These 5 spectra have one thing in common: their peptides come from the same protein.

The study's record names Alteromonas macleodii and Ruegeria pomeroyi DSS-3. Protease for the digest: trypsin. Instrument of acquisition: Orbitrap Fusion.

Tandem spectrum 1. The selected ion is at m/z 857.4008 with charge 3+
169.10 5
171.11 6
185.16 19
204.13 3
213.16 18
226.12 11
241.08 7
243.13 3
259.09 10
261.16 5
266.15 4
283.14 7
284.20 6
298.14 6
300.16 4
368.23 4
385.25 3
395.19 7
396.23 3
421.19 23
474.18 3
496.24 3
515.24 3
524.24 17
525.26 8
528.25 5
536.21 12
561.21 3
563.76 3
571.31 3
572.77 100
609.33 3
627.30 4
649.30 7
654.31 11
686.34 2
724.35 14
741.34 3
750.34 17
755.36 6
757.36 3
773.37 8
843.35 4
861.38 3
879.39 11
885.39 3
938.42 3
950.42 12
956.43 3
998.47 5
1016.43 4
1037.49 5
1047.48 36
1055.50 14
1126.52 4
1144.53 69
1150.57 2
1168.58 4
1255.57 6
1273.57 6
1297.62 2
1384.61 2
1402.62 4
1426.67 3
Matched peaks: internal-PA at 169.10 | internal-VA at 171.11 | a2 at 185.16 | y2 at 204.13 | b2 at 213.16 | internal-PQ at 226.12 | internal-EE-H2O at 241.08 | internal-LE at 243.13 | internal-EE at 259.09 | y3 at 261.16 | internal-PPA at 266.15 | internal-PQG at 283.14 | b3 at 284.20 | internal-PAE at 298.14 | internal-GLE at 300.16 | b4 at 385.25 | internal-EPPA at 395.19 | y4 at 421.19 | internal-PPAET at 496.24 | y10-H2O^2+ at 515.24 | y10^2+ at 524.24 | y5 at 536.21 | y11-H2O^2+ at 563.76 | b6 at 571.31 | y11^2+ at 572.77 | internal-PPAETL at 609.33 | internal-PAETLD at 627.30 | y6 at 649.30 | internal-PQGLEE at 654.31 | b7 at 686.34 | y7 at 750.34 | b8-H2O at 755.36 | b8 at 773.37 | y8-H2O at 861.38 | y8 at 879.39 | y9 at 950.42 | b10 at 998.47 | b11-H2O at 1037.49 | y10 at 1047.48 | b11 at 1055.50 | y11-H2O at 1126.52 | y11 at 1144.53 | b12-H2O at 1150.57 | b12 at 1168.58 | y12-H2O at 1255.57 | y12 at 1273.57 | b13 at 1297.62 | y13-H2O at 1384.61 | y13 at 1402.62 | b14 at 1426.67
Interpretation: IVATGEDSPQGLEEPPAETLDC(cam)GGK (high)

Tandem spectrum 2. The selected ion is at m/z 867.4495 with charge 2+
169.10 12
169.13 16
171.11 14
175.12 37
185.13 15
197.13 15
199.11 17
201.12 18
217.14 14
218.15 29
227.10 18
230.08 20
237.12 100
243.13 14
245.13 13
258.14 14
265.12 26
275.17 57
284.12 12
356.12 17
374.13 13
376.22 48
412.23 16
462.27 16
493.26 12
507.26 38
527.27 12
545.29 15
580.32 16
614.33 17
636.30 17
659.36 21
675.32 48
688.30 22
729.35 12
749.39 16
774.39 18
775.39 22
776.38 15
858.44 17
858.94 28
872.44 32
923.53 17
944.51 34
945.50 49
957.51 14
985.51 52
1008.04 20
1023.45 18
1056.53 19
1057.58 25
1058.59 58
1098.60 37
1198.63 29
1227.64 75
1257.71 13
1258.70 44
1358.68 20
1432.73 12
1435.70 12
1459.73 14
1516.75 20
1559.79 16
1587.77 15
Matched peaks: internal-GL at 171.11 | internal-IA at 185.13 | y2-NH3 at 201.12 | y2 at 218.15 | internal-LE at 243.13 | y3-NH3 at 258.14 | y3 at 275.17 | y4 at 376.22 | b9^2+ at 493.26 | y5 at 507.26 | b11^2+ at 614.33 | y6 at 636.30 | y12^2+ at 659.36 | b6 at 688.30 | y7 at 749.39 | precursor-H2O^2+ at 858.44 | precursor-NH3^2+ at 858.94 | b8 at 872.44 | b9 at 985.51 | b10 at 1098.60 | b11 at 1227.64 | b12 at 1358.68 | y13 at 1432.73 | b13 at 1459.73 | b14 at 1516.75 | a15 at 1559.79 | b15 at 1587.77
Interpretation: MGLDRDIALLEMTGAK (high)

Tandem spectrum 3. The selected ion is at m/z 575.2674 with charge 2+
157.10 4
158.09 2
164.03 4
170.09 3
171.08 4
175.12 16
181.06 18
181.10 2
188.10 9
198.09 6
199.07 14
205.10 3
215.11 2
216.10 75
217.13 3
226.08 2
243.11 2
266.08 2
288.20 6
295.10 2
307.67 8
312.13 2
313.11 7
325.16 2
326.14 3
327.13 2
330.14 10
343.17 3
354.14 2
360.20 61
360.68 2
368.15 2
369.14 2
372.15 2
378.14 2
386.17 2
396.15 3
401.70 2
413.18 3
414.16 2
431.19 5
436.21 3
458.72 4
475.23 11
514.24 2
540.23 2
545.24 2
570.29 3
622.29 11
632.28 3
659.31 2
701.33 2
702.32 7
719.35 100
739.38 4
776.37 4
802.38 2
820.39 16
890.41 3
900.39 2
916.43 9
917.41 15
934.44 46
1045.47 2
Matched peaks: y1-NH3 at 158.09 | y1 at 175.12 | a2 at 188.10 | b2-H2O at 198.09 | b2-NH3 at 199.07 | internal-QN-CO at 215.11 | b2 at 216.10 | internal-QN at 243.11 | b3-H2O at 312.13 | b3-NH3 at 313.11 | b3 at 330.14 | y3-NH3 at 343.17 | y3 at 360.20 | y7-H2O^2+ at 401.70 | b4-H2O at 413.18 | b4-NH3 at 414.16 | b4 at 431.19 | y8-H2O^2+ at 458.72 | y4 at 475.23 | internal-PFDGQ at 545.24 | y5 at 622.29 | y6-H2O at 701.33 | y6-NH3 at 702.32 | y6 at 719.35 | y7-H2O at 802.38 | y7 at 820.39 | y8-H2O at 916.43 | y8-NH3 at 917.41 | y8 at 934.44 | y9-NH3 at 1045.47
Interpretation: SQNTPFDGQR (high)

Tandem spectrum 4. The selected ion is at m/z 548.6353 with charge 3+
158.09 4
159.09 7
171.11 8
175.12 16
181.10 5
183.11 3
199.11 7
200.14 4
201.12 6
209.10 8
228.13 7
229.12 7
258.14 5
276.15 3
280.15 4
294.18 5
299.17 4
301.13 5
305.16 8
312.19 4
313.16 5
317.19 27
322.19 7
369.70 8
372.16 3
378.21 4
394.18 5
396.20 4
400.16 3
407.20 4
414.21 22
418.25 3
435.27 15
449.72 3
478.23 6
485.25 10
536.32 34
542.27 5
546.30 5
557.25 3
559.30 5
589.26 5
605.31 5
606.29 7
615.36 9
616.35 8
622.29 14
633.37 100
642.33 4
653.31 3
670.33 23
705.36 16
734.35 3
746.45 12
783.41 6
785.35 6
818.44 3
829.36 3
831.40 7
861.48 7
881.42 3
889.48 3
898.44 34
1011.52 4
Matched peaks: y1-NH3 at 158.09 | internal-PT-CO at 171.11 | y1 at 175.12 | internal-PT-H2O at 181.10 | internal-PT at 199.11 | internal-LD-CO at 201.12 | internal-HA at 209.10 | internal-LD at 229.12 | internal-LPT-H2O at 294.18 | internal-GQL at 299.17 | internal-YH at 301.13 | y2-NH3 at 305.16 | internal-LPT at 312.19 | y5^2+ at 317.19 | y2 at 322.19 | internal-YHA at 372.16 | internal-HAGQ at 394.18 | b3-H2O at 396.20 | b3 at 414.21 | y3-NH3 at 418.25 | y3 at 435.27 | b8^2+ at 449.72 | b4 at 485.25 | y4 at 536.32 | b5 at 542.27 | y5-H2O at 615.36 | y5 at 633.37 | a6 at 642.33 | b6-NH3 at 653.31 | b6 at 670.33 | y6 at 746.45 | b7 at 783.41 | y7 at 861.48 | b8-NH3 at 881.42 | b8 at 898.44 | b9 at 1011.52
Interpretation: LYHAGQLDLPTLFR (high)
Another precursor seems to contribute: ADVQGSAEAIVQAMEK [z=3] - y2 at 276.15 | y3 at 407.20 | y4 at 478.23 | y5 at 606.29 | y6 at 705.36 | y7 at 818.44 | b9 at 829.36 | y8 at 889.48

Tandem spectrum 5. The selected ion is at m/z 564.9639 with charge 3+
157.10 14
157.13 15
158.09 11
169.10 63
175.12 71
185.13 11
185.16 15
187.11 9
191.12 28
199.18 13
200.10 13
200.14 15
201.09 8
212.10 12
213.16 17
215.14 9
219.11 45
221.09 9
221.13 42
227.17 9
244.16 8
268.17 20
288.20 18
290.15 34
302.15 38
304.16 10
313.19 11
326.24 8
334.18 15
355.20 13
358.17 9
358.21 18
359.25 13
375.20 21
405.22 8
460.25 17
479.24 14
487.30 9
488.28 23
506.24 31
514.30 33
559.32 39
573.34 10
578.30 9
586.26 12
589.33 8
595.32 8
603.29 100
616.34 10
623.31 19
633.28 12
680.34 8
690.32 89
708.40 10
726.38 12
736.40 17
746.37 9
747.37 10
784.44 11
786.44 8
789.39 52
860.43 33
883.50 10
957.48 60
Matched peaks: internal-AL-CO at 157.13 | y1-NH3 at 158.09 | internal-PA at 169.10 | y1 at 175.12 | internal-AL at 185.13 | internal-VS at 187.11 | a2 at 191.12 | internal-AE at 201.09 | b2 at 219.11 | internal-YG at 221.09 | internal-GLP at 268.17 | b3 at 290.15 | y5^2+ at 302.15 | y2 at 304.16 | internal-LYG at 334.18 | internal-PAVS at 355.20 | y3-NH3 at 358.17 | y3 at 375.20 | internal-ALYG at 405.22 | y9^2+ at 479.24 | y4 at 506.24 | y5-NH3 at 586.26 | a6 at 595.32 | y5 at 603.29 | b6 at 623.31 | y6 at 690.32 | a7 at 708.40 | b7 at 736.40 | y7 at 789.39 | y8 at 860.43 | y9 at 957.48
Interpretation: FAALYGLPAVSPMAER (high)
Another precursor seems to contribute: VLLIEDEPNIAEAIR [z=3] - b2 at 213.16 | y2 at 288.20 | b3 at 326.24 | y4 at 488.28 | y5 at 559.32 | y7 at 786.44 | y8 at 883.50

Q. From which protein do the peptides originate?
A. Dihydroorotase, multifunctional complex type (SPO0284, Q5LX78, Ruegeria pomeroyi).

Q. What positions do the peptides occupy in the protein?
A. IVATGEDSPQGLEEPPAETLDCGGK (31-55), FAALYGLPAVSPMAER (201-216), MGLDRDIALLEMTGAK (217-232), LYHAGQLDLPTLFR (343-356), SQNTPFDGQR (401-410).

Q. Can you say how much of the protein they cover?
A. covered=81; length=429 residues; coverage=19%